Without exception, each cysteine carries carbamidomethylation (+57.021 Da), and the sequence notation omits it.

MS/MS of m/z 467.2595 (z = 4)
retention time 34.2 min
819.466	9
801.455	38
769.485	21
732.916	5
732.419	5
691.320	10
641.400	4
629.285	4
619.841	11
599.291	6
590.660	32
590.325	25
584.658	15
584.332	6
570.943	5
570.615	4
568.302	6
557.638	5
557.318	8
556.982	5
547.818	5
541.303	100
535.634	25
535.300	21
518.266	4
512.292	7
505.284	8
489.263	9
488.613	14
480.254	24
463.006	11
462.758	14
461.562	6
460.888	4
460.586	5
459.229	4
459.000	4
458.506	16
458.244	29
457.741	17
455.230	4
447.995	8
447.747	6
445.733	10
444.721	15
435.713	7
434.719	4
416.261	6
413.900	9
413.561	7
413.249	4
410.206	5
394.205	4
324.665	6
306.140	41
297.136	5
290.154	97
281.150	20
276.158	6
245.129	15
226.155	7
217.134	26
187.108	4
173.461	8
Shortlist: not identified
Precursor neutral mass: 1865.009 Da

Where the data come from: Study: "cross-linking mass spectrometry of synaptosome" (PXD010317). The origin of the sample is Mus musculus. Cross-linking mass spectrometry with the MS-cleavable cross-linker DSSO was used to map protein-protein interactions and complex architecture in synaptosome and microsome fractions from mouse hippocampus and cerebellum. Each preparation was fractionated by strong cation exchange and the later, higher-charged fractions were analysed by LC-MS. The sample: run type: fraction series; strain: C57BL/6; material: cerebellum; extract: synaptosome fraction; treatment: DSSO cross-linking; fraction: SCX fraction 17. Protein digestion was performed with trypsin. The spectra come from LTQ Orbitrap Elite, and fragmentation was by CID.